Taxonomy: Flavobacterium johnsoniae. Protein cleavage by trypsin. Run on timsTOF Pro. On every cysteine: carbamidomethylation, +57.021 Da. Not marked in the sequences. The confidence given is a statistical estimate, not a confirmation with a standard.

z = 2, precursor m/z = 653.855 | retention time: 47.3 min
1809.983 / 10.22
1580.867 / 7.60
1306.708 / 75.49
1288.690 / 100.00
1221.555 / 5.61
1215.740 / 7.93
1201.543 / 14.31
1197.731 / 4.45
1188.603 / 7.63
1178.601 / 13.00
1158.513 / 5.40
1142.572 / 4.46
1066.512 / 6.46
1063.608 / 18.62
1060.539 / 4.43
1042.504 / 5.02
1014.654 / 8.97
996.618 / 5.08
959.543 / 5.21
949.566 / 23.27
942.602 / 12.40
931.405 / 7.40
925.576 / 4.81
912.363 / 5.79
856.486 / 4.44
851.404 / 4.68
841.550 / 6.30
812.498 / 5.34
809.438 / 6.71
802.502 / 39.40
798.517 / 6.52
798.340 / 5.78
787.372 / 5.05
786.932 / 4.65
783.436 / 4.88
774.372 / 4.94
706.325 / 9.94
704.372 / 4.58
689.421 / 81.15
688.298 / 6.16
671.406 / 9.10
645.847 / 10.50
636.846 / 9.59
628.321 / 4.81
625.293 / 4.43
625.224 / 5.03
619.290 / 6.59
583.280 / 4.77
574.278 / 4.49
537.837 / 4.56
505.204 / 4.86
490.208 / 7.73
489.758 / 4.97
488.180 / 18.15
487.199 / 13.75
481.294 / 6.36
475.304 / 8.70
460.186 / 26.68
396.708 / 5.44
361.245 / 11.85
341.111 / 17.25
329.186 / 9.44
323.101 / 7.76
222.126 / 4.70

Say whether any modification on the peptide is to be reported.
No, there is none to report.

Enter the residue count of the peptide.
Residue count: 11.

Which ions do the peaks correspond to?
b3-NH3 = 341.111; y3 = 361.245; b4-H2O = 487.199; b4-NH3 = 488.180; b4 = 505.204; y6-H2O = 671.406; b6-NH3 = 688.298; y6 = 689.421; y7 = 802.502; y8 = 949.566; b9-NH3 = 1042.504; y9 = 1063.608; b10-H2O = 1142.572

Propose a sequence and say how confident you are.
QDNFLSQILTK (confident)